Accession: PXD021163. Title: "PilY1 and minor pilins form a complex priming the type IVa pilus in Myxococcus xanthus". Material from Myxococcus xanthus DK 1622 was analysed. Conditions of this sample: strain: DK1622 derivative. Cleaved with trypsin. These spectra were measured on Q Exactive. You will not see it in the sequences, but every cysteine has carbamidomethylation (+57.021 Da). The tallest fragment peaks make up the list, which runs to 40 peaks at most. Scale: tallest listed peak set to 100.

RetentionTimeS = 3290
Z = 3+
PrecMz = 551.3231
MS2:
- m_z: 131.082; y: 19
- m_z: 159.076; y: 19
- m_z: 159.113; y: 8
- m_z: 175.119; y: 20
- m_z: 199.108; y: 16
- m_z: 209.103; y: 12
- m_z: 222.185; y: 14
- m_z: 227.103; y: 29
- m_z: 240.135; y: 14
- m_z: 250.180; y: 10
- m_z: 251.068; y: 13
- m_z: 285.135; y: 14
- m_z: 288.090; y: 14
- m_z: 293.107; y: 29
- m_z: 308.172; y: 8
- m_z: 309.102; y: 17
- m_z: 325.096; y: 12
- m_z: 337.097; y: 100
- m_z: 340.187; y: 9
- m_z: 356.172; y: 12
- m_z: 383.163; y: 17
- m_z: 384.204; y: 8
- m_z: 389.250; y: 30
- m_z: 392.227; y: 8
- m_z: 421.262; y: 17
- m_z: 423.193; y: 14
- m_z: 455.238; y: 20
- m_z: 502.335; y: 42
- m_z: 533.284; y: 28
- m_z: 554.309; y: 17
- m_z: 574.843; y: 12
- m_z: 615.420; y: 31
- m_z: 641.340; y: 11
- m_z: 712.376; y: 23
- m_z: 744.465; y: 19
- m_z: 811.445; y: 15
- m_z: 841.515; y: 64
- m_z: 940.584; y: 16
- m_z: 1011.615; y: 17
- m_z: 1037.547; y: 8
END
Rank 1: ASVVFHAVPELLTLR, probability 99%
Molecular formula: C77H126N20O20 | Calculated mass: 1650.9457 Da | Precursor error: +1.1 ppm | Share of listed intensity explained: 63% | Backbone bonds with an ion: 10 of 14 | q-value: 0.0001 | Observed mass: 1650.947 Da
Ions assigned:
- 131.082: a2
- 159.076: b2
- 175.119: y1
- 199.108: PE-CO internal
- 209.103: HA internal
- 227.103: PE internal
- 240.135: b3-H2O
- 285.135: FH internal
- 308.172: HAV internal
- 340.187: PEL internal
- 356.172: FHA internal
- 384.204: VFH internal
- 389.250: y3
- 421.262: y7++
- 455.238: VFHA internal
- 502.335: y4
- 574.843: y10++
- 615.420: y5
- 641.340: b6
- 712.376: b7
- 744.465: y6
- 811.445: b8
- 841.515: y7
- 940.584: y8
- 1011.615: y9
- 1037.547: b10